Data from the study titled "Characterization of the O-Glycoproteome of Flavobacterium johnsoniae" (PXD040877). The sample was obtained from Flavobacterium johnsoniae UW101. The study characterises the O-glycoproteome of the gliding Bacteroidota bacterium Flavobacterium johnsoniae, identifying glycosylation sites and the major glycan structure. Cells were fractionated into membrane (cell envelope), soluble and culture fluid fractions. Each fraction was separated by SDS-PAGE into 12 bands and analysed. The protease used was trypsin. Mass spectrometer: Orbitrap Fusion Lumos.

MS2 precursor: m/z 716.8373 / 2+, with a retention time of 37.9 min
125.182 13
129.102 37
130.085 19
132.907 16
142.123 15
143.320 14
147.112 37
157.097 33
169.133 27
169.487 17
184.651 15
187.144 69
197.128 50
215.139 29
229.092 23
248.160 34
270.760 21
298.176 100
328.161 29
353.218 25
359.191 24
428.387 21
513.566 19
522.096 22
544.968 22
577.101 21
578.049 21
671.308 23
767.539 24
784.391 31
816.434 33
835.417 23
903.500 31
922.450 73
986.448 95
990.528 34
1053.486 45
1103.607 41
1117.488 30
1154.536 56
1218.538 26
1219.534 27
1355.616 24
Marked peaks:
147.112 y1
248.160 y2
671.308 y5
784.391 y6
986.448 y8
1117.488 y9
1218.538 y10
215.139 b2
129.102 y1-H2O
130.085 y1-NH3
359.191 y3-H2O
835.417 y7-CH4SO
922.450 y8-CH4SO
1053.486 y9-CH4SO
1154.536 y10-CH4SO
197.128 b2-H2O
298.176 b3-H2O
187.144 a2
1219.534 y10 isotope
Candidates, best first:
* LTTMSDLM[+15.9949]FETK | firm
Modifications: oxidation on M8
Chemical formula: C61H101N13O22S2
Calculated mass: 1431.6626 Da
Mass error: -1.7 ppm
Backbone bonds with an ion: 7 of 11
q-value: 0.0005
Protein: Glutamate dehydrogenase (Fjoh_0709, A5FM17)
Species: Flavobacterium johnsoniae
Neutral mass: 1431.660 Da